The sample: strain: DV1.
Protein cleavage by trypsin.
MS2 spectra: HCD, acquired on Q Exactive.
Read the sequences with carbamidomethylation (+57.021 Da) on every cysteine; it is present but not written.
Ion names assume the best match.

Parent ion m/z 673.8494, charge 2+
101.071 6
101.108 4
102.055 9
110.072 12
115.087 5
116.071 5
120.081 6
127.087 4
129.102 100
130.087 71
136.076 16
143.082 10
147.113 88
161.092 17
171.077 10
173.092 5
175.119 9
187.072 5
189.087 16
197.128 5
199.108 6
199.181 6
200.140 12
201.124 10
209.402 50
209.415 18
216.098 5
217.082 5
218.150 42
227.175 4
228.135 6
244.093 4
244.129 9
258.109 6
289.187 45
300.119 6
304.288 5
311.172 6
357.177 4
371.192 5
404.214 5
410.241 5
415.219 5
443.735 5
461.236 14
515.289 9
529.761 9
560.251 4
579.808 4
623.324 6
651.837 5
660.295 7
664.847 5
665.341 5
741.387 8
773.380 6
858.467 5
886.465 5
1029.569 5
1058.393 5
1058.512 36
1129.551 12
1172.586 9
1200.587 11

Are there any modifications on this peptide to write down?
No, there is none to report.

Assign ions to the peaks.
m/z 101.11: imm K
m/z 102.06: imm E
m/z 115.09: int. AA-CO
m/z 129.10: y1-H2O+
m/z 130.09: y1-NH3+
m/z 143.08: int. AA
m/z 147.11: y1+
m/z 161.09: a2+
m/z 171.08: b2-H2O+
m/z 187.07: int. EG
m/z 189.09: b2+
m/z 199.18: int. LI-CO
m/z 200.14: y2-H2O+
m/z 201.12: y2-NH3+
m/z 217.08: int. SE
m/z 218.15: y2+
m/z 227.18: int. LI
m/z 244.09: int. GDA
m/z 258.11: int. DAA
m/z 289.19: y3+
m/z 300.12: b3-H2O+
m/z 357.18: int. IGDA
m/z 404.21: y4+
m/z 443.74: b8++
m/z 461.24: y5+
m/z 515.29: y10++
m/z 529.76: b10++
m/z 579.81: y11++
m/z 623.32: y12++
m/z 660.30: b6+
m/z 664.85: precursor-H2O++
m/z 665.34: precursor-NH3++
m/z 773.38: b7+
m/z 858.47: a8+
m/z 886.47: b8+
m/z 1029.57: y10+
m/z 1058.51: b10+
m/z 1129.55: b11+
m/z 1172.59: a12+
m/z 1200.59: b12+

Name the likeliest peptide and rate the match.
TSEGERLIGDAAK
Match probability: 0.99
Also possible: none

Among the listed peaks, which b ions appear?
b2, b6, b7, b8, b10, b11 and b12.

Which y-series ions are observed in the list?
y1, y2, y3, y4, y5, y10, y11 and y12.